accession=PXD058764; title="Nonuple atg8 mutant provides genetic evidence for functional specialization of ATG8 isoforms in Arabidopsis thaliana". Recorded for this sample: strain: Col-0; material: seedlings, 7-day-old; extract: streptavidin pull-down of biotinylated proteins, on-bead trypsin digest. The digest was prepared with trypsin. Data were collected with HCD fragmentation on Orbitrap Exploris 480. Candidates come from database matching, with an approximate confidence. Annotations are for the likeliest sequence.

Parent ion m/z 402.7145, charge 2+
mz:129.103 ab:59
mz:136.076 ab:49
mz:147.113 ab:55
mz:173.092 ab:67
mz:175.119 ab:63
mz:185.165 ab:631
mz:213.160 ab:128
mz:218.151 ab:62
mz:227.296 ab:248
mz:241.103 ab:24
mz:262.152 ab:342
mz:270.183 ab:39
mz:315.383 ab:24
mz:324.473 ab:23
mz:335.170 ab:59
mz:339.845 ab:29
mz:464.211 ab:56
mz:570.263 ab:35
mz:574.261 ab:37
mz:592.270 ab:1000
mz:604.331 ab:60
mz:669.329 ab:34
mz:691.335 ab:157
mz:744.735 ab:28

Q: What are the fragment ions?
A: y1 +R 175.119, y2 +S 262.152, y4 +SD 464.211, y6 +GA 592.270, y7 +V 691.335, b2 +LV 213.160, b3 +G 270.183, y6-H2O 574.261, a2 185.165

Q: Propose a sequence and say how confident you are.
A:
#1 LVGASDSR, near certain

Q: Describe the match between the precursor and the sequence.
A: The mass error is +0.9 ppm, as the calculated m/z is 402.7141.

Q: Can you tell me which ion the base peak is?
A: You are looking at y6 at m/z 592.270, which corresponds to the last 6 residues (GASDSR), charge 1+.

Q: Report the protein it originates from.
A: Ser-Thr protein kinase-like protein (Q9LSH3), residues 406 to 413 (shared; other genes: 4).

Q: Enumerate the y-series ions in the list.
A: y1, y2, y4, y6 and y7.